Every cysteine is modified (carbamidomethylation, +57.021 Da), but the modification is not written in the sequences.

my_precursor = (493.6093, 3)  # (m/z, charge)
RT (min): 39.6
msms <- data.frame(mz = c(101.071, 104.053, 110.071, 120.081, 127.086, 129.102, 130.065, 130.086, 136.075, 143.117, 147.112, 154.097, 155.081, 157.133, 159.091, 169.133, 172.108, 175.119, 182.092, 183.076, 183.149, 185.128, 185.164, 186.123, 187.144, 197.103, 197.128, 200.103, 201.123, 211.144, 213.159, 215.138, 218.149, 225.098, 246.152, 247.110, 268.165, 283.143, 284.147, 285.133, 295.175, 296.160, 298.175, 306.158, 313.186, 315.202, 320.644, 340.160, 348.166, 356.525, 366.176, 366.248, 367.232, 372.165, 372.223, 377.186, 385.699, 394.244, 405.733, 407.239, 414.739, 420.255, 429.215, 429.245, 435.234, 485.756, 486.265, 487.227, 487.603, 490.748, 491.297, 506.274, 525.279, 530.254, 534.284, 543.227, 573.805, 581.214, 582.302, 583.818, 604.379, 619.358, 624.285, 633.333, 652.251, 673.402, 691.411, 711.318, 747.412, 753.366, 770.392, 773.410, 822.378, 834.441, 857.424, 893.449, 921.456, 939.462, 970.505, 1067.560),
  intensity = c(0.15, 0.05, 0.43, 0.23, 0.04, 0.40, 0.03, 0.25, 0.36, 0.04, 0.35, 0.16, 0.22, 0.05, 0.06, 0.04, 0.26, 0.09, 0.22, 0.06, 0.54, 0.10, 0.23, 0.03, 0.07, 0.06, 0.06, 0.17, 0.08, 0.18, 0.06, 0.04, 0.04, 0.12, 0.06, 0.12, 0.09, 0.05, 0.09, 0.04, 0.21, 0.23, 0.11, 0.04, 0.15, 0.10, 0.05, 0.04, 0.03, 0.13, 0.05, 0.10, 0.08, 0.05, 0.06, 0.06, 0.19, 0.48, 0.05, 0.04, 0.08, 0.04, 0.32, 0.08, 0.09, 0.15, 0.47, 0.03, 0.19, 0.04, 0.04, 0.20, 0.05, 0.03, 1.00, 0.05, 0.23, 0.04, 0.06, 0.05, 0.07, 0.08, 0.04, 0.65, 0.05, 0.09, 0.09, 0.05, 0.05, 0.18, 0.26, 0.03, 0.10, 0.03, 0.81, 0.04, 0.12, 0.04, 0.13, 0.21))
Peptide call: QALVPISHFGGGPAK
Confidence: 0.99
Modifications: none | Error: +1.3 ppm | Explained intensity: 78% | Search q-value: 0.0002 | Measured neutral mass: 1477.806 Da
Assigned peaks: 534.284 (y11^2); 857.424 (y9); 633.333 (y7); 183.149 (int PI-CO); 394.244 (b4-H2O); 486.265 (y6); 110.071 (imm H); 129.102 (y1-H2O); 147.112 (y1); 429.215 (y9^2); 172.108 (a2); 770.392 (y8); 130.086 (y1-NH3); 296.160 (b3-NH3); 120.081 (imm F); 573.805 (b12-H2O^2); 185.164 (int LV-CO); 182.092 (b2-H2O); 155.081 (int GP); 1067.560 (y11); 295.175 (b3-H2O); 487.603 (prec-H2O^3); 385.699 (y8^2); 211.144 (int PI); 753.366 (y8-NH3); 200.103 (b2); 101.071 (a1); 313.186 (b3); 485.756 (y10^2); 970.505 (y10); 225.098 (int SH); 298.175 (y3-NH3); 315.202 (y3); 185.128 (int AL); 691.411 (b7-H2O); 435.234 (int PISH); 201.123 (y2-NH3); 414.739 (b8-H2O^2); 429.245 (y5); 604.379 (b6-H2O); 372.223 (y4); 582.302 (int PISHF); 197.103 (int SH-CO); 197.128 (int VP); 377.186 (y8-NH3^2); 183.076 (b2-NH3); 213.159 (int LV); 583.818 (y12^2); 525.279 (y11-H2O^2); 372.165 (int SHF); 157.133 (int AL-CO); 218.149 (y2); 127.086 (int GP-CO); 169.133 (int VP-CO); 491.297 (b5-H2O); 285.133 (int HF)
Another precursor seems to contribute: GKESQLSQISMLR, 3+, precursor 492.93. Ions: 175.119 (y1); 186.123 (b2); 506.274 (y4); 530.254 (b5); 619.358 (y5); 747.412 (y6)

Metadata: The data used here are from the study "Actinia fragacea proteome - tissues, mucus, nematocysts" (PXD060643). Organism(s): Actinia fragacea. The sample: material: nematocysts; extract: SDT buffer protein extract, trypsin digest. Enzymatic digestion was performed using trypsin. Instrument: Q Exactive HF.